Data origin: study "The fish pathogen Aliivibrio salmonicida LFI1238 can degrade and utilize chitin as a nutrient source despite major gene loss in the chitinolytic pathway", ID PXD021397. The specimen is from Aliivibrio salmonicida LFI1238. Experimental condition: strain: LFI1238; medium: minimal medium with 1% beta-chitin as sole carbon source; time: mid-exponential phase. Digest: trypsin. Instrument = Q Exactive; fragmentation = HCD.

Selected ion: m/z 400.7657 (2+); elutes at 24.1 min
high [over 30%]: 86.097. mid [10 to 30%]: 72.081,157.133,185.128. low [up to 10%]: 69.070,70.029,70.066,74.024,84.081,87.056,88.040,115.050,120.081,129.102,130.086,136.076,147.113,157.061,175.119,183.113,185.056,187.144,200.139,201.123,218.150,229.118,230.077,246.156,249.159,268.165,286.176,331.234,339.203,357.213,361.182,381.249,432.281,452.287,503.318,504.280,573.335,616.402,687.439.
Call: LALATIAK [0.99]
Modifications: none; Molecular formula: C37H69N9O10; Calculated monoisotopic mass: 799.5167 Da; Share of listed intensity explained: 76%; Bonds covered: 7 of 7; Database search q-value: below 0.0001; Source protein: Exported protein (VSAL_II0512, B6ERD3); Precursor neutral mass: 799.517 Da
Identified fragments: 147.113 is y1; 218.150 is y2; 331.234 is y3; 432.281 is y4; 503.318 is y5; 616.402 is y6; 687.439 is y7; 185.128 is b2; 129.102 is y1-H2O; 130.086 is y1-NH3; 200.139 is y2-H2O; 201.123 is y2-NH3; 452.287 is b5-H2O; 157.133 is a2; 268.165 is internal LAT-H2O; 286.176 is internal LAT; 357.213 is internal ALAT; 84.081 is immonium K-NH3; 86.097 is immonium L/I